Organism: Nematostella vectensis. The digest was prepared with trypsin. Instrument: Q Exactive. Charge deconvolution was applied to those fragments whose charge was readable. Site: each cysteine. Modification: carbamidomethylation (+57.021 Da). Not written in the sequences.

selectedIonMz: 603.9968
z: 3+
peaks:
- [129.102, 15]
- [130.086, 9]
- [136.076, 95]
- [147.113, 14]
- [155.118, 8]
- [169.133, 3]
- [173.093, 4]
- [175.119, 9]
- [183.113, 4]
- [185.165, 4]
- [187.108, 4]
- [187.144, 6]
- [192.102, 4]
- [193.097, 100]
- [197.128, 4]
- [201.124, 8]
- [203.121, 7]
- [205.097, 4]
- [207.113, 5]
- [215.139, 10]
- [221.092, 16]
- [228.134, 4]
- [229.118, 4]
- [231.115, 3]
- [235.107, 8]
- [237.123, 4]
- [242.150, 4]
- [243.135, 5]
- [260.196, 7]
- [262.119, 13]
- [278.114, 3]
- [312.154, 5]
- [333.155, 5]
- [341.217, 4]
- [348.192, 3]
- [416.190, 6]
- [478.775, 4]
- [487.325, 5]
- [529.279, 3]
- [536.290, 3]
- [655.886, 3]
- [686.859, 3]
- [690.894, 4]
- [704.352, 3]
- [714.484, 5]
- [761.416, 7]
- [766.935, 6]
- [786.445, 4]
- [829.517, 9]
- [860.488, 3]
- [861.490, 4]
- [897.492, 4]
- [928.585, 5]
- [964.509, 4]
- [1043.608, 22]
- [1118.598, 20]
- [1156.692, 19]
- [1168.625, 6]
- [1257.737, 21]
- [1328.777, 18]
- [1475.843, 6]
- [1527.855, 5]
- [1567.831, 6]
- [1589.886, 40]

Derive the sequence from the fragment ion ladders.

The precursor's neutral mass is 1808.969 Da, given m/z 603.9968 and charge 3+.

y ladder as read from the C-terminus, with water plus a proton (19.018) as the base:
y1 147.113: +128.095 = K
y2 260.196: +113.083 = L/I
y4 487.325: +227.129 = a gap that fits A + R, or L/I + N, or Q + V (order open)
y6 714.484: +227.159 = a gap that fits K + V (order open)
y7 829.517: +115.033 = D
y8 928.585: +99.068 = V
y9 1043.608: +115.023 = D
y10 1156.692: +113.084 = L/I
y11 1257.737: +101.045 = T
y12 1328.777: +71.040 = A
y13 1475.843: +147.066 = F
y? 1589.886: +114.043 = perhaps N, or G + G
Delta (MH+ - last y): 220.09 = a gap that fits G + Y (order open)

Stepping through the b ions from the N-terminus, beginning from a proton (1.007):
b2 221.092: +220.085 = a gap that fits G + Y (order open)
b3 278.114: +57.022 = G

Across the two ladders, b 278.114 to the complement of y 1475.843: 57.03 = G

Together the steps give (220.085 Da)GGFATLDVD(227.159 Da)(227.129 Da)LK, with each open stretch written as its mass. Leu and Ile weigh the same, so both are written L.

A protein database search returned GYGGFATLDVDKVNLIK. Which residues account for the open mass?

GY accounts for the 220.085 gap (calc. 220.085).
KV accounts for the 227.159 gap (calc. 227.163).
NL accounts for the 227.129 gap (calc. 227.127).
The whole peptide comes to 1808.967 Da, against 1808.969 measured.

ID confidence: firm, 99%
Assignments:
a2: 193.097
Imm-Y: 136.076
y15: 1589.886
y9: 1043.608
y11: 1257.737
y10: 1156.692
y12: 1328.777
b2: 221.092
y1-H2O: 129.102
y1: 147.113
int GGF: 262.119
int TL: 215.139
y7: 829.517
y1-NH3: 130.086
int LD-CO: 201.124
y2: 260.196
y14²⁺: 766.935
y13: 1475.843
y3²⁺: 187.144
y8: 928.585
y6: 714.484
y4: 487.325
int GGFA: 333.155
int LD: 229.118
int GF: 205.097
int NLI: 341.217
int TL-H2O: 197.128
y15-H2O²⁺: 786.445
int AT: 173.093
int NL: 228.134
b3: 278.114
y12-H2O²⁺: 655.886